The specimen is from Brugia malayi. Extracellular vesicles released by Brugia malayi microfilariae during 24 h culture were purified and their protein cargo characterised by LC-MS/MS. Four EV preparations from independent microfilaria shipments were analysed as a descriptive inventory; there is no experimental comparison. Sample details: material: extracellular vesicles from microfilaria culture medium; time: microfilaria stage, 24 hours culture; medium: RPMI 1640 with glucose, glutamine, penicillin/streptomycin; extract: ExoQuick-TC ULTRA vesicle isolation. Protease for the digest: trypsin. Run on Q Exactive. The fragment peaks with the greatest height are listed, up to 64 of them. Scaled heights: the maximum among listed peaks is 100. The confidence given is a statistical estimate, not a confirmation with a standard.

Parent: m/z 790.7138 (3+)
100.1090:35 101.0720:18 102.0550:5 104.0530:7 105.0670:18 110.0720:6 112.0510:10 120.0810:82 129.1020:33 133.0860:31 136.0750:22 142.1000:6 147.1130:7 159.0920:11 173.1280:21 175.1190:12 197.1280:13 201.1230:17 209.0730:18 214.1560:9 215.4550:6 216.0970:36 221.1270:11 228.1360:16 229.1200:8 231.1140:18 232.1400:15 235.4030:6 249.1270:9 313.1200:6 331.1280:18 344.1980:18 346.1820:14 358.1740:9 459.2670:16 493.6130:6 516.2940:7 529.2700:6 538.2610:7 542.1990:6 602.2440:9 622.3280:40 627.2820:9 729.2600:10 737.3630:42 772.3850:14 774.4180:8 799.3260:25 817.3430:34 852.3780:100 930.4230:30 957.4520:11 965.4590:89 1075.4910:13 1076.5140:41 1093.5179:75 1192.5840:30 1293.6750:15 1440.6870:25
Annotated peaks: 175.1190 y1 | 232.1400 y2 | 346.1820 y3 | 459.2670 y4 | 622.3280 y5 | 737.3630 y6 | 852.3780 y7 | 965.4590 y8 | 1093.5179 y9 | 1192.5840 y10 | 1440.6870 y12 | 216.0970 b2 | 331.1280 b3 | 817.3430 b9 | 930.4230 b10 | 1076.5140 y9-NH3 | 538.2610 y9-H2O++ | 313.1200 b3-H2O | 729.2600 b8-NH3 | 799.3260 b9-H2O | 173.1280 internal TV-CO | 201.1230 internal TV | 101.0720 imm Q | 102.0550 imm E | 120.0810 imm F | 136.0750 imm Y
ID: SQDESGAAAIFTVQLDDYLNGR
Match confidence: secure, 99%
Modifications: none; Elemental formula: C101H156N28O38; Precursor mass error: +2.5 ppm; Bond coverage: 14 of 21; Source protein: Gelsolin (GSN, Q3SX14); Residues: 70-91; Organism: Bos taurus; Specificity: one end was not made by the enzyme; Stretches of unproven order: S1-Q2, E4-A9, F11-T12